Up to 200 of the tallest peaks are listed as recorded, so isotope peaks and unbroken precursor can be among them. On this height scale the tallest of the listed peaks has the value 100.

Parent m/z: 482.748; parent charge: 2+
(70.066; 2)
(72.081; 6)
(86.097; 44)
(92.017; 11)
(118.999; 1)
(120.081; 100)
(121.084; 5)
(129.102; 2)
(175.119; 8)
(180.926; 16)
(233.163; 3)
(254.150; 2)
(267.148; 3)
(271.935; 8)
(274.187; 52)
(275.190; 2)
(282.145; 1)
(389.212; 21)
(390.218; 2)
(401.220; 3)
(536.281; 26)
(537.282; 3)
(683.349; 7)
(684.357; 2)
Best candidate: (-17.03)-QGLFFDVR
How sure: confident
Next best: none close
PTMs: cyclisation to pyroglutamate on the N-terminus | Formula: C46H65N11O12 | Share of listed intensity explained: 86% | Bond coverage: 5 of 7 | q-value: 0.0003 | Neutral mass: 963.481 Da
Annotated peaks: 175.119 -> y1, 274.187 -> y2, 389.212 -> y3, 536.281 -> y4, 683.349 -> y5, 282.145 -> b3, 254.150 -> a3, 72.081 -> imm V, 86.097 -> imm L/I, 120.081 -> imm F, 121.084 -> imm F 13C, 275.190 -> y2 13C, 390.218 -> y3 13C, 537.282 -> y4 13C, 684.357 -> y5 13C

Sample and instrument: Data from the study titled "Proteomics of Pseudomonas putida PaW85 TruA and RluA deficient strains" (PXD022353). The material is from Pseudomonas putida KT2440. Protein cleavage by trypsin. The instrument used was LTQ Orbitrap XL.